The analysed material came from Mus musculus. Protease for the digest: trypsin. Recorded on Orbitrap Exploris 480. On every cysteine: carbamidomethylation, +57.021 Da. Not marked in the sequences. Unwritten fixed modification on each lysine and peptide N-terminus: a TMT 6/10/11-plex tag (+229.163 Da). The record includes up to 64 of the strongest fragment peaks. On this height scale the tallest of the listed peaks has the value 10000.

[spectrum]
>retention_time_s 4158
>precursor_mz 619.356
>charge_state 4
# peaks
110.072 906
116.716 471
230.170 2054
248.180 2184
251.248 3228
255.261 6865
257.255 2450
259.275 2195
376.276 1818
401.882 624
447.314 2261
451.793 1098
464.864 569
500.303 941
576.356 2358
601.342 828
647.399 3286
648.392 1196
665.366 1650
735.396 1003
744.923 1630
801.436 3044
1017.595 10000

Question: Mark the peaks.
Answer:
376.28: y1 +K
447.31: y2 +A
576.36: y3 +E
647.40: y4 +A
451.79: b4++
1017.60: b5 +D
601.34: b7++ +PS
665.37: b8++ +Q
801.44: b11++ +SAN
500.30: b5-H2O++
735.40: b10-H2O++
230.17: intact tag

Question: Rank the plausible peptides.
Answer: SLKDDPSQSANLLAEAK (99%)

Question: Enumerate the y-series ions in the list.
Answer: y1, y2, y3 and y4.

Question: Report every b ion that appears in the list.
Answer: b4, b5, b7, b8 and b11.

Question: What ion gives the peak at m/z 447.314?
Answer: The annotation at m/z 447.314 is y2, which stands for the last 2 residues (AK), charge 1+.